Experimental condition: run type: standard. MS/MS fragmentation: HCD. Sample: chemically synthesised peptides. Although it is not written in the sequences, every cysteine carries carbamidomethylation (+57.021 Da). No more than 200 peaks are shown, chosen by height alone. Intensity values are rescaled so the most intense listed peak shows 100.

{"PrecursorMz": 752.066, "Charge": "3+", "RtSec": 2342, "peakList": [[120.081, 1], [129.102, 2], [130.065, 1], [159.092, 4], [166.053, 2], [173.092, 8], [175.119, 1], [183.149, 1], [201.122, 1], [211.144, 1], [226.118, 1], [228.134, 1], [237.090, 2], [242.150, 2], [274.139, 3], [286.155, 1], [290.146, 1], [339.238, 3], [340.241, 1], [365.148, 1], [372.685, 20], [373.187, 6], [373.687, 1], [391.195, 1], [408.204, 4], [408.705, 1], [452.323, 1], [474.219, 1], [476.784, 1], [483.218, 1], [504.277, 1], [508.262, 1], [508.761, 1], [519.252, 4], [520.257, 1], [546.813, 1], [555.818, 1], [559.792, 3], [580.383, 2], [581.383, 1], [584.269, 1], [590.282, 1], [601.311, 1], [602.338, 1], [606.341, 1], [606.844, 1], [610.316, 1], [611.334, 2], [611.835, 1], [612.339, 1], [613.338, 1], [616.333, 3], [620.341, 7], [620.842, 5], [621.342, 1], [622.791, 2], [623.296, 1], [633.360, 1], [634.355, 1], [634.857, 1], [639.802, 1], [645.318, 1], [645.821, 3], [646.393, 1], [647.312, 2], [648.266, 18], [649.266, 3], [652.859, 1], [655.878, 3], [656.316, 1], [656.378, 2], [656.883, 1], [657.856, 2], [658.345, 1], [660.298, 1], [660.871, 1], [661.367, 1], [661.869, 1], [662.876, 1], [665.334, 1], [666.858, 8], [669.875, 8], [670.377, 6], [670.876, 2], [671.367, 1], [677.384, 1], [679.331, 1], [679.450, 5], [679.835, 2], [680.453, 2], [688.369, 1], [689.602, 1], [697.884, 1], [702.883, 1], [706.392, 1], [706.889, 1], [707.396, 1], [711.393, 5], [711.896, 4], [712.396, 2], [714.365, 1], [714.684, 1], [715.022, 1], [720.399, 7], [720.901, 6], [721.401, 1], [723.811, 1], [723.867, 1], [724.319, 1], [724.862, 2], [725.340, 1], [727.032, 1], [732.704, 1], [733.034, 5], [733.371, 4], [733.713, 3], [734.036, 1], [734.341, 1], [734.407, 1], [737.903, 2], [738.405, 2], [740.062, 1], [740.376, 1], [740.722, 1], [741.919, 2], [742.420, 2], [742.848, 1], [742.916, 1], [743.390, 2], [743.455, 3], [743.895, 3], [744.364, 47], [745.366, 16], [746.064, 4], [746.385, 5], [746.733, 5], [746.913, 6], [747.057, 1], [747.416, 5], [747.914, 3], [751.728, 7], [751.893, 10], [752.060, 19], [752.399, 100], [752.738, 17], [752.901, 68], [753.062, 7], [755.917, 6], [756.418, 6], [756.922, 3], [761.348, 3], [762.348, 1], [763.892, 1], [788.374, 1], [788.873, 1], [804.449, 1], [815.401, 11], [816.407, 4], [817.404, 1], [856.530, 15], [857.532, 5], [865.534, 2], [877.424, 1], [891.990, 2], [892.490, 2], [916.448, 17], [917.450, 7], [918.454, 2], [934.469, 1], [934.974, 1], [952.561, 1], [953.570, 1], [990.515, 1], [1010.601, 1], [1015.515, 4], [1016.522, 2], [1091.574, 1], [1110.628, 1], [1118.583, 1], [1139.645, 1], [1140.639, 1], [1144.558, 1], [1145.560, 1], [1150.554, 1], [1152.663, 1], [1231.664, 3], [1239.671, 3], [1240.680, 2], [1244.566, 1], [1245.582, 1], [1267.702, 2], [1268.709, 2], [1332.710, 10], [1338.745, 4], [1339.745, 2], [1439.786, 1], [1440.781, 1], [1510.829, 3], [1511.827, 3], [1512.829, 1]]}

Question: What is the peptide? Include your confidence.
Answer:
  PLKLQVWSGTEVTAPQGATDR	0.99

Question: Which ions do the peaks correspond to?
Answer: 159.092: imm W, 173.092: TA internal, 175.119: y1+, 183.149: a2+, 201.122: VT internal, 211.144: b2+, 226.118: PQ internal, 228.134: QV internal, 242.150: LQ internal, 286.155: VW internal, 290.146: y2+, 339.238: b3+, 340.241: b3+ isotope, 372.685: y7++, 373.187: VWS internal, 391.195: y3+, 408.204: y8++, 408.705: y8++ isotope, 452.323: b4+, 476.784: b8++, 508.262: y10++, 508.761: y10++ isotope, 519.252: y5+, 520.257: y5+ isotope, 546.813: b10-H2O++, 555.818: b10++, 580.383: b5+, 581.383: b5+ isotope, 611.334: b11-H2O++, 611.835: b11-H2O++ isotope, 612.339: b11-H2O++ 2nd isotope, 620.341: b11++, 620.842: b11++ isotope, 621.342: b11++ 2nd isotope, 647.312: y6+, 660.871: b12-H2O++, 661.367: b12-NH3++, 661.869: b12-NH3++ isotope, 669.875: b12++, 670.377: b12++ isotope, 670.876: b12++ 2nd isotope, 679.450: b6+, 680.453: b6+ isotope, 711.393: b13-H2O++, 711.896: b13-H2O++ isotope, 712.396: b13-H2O++ 2nd isotope, 720.399: b13++, 720.901: b13++ isotope, 721.401: b13++ 2nd isotope, 744.364: y7+, 745.366: y7+ isotope, 746.064: prec-H2O+++, 746.385: prec-NH3+++, 746.913: b14-H2O++, 747.416: b14-H2O++ isotope, 747.914: b14-H2O++ 2nd isotope, 755.917: b14++, 756.418: b14++ isotope, 756.922: b14++ 2nd isotope, 788.374: y15++, 788.873: y15++ isotope, 804.449: b15++, 815.401: y8+, 816.407: y8+ isotope, 817.404: y8+ 2nd isotope, 865.534: b7+, 916.448: y9+, 917.450: y9+ isotope, 918.454: y9+ 2nd isotope, 952.561: b8+, 953.570: b8+ isotope, 1015.515: y10+, 1016.522: y10+ isotope, 1110.628: b10+, 1144.558: y11+, 1145.560: y11+ isotope, 1239.671: b11+, 1240.680: b11+ isotope, 1338.745: b12+, 1339.745: b12+ isotope, 1439.786: b13+, 1440.781: b13+ isotope, 1510.829: b14+, 1511.827: b14+ isotope, 1512.829: b14+ 2nd isotope

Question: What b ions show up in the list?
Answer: b2, b3, b4, b5, b6, b7, b8, b10, b11, b12, b13, b14 and b15.

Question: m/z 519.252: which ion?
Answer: For m/z 519.252, the assignment is y5+: the last 5 residues (GATDR), charge 1+.

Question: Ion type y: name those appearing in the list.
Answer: y1, y2, y3, y5, y6, y7, y8, y9, y10, y11 and y15.